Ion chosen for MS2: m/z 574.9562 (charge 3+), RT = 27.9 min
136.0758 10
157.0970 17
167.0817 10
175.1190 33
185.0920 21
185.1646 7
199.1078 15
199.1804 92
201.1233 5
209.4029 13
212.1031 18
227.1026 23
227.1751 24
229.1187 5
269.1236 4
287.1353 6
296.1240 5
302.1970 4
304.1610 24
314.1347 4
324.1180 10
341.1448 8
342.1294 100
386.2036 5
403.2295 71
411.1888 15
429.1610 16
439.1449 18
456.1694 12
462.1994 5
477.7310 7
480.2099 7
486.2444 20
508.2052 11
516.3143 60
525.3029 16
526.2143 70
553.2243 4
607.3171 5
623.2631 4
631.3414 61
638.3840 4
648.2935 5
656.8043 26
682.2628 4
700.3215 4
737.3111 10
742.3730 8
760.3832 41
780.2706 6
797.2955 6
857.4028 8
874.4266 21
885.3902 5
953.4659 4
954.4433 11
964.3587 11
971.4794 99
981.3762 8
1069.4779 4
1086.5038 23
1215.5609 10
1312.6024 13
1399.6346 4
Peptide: IIPSPEDPNEDIVER [0.99]
PTMs: none; Monoisotopic mass: 1721.8472 Da; Precursor mass error: -0.2 ppm; Measured neutral mass: 1721.847 Da
What each peak is: 342.1294 (int. PED), 971.4794 (y8), 199.1804 (a2), 403.2295 (y3), 526.2143 (int. PSPED), 631.3414 (y5), 516.3143 (y4), 760.3832 (y6), 175.1190 (y1), 656.8043 (y11++), 227.1751 (b2), 304.1610 (y2), 227.1026 (int. PE), 1086.5038 (y9), 185.0920 (int. PS), 874.4266 (y7), 486.2444 (y8++), 212.1031 (int. PN), 157.0970 (int. PS-CO), 429.1610 (int. SPED), 199.1078 (int. PE-CO), 411.1888 (int. PSPE), 1312.6024 (y11), 456.1694 (int. EDPN), 167.0817 (int. PS-H2O), 324.1180 (int. PED-H2O), 857.4028 (y7-NH3), 742.3730 (y6-H2O), 341.1448 (int. PNE), 477.7310 (y8-NH3++), 287.1353 (y2-NH3), 296.1240 (int. SPE-H2O), 201.1233 (int. DI-CO), 648.2935 (y11-NH3++), 229.1187 (int. DI), 386.2036 (y3-NH3), 314.1347 (int. SPE), 553.2243 (int. PEDPN), 623.2631 (int. PSPEDP), 1069.4779 (y9-NH3), 953.4659 (y8-H2O), 1399.6346 (y12), 700.3215 (y12++)

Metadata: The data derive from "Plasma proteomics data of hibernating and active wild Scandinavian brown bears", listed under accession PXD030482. The sample was prepared from Ursus arctos arctos. Conditions of this sample: material: blood plasma (EDTA); extract: 50K MWCO filter permeate. Digested with trypsin. The instrument was Q Exactive HF, and the fragmentation method was HCD.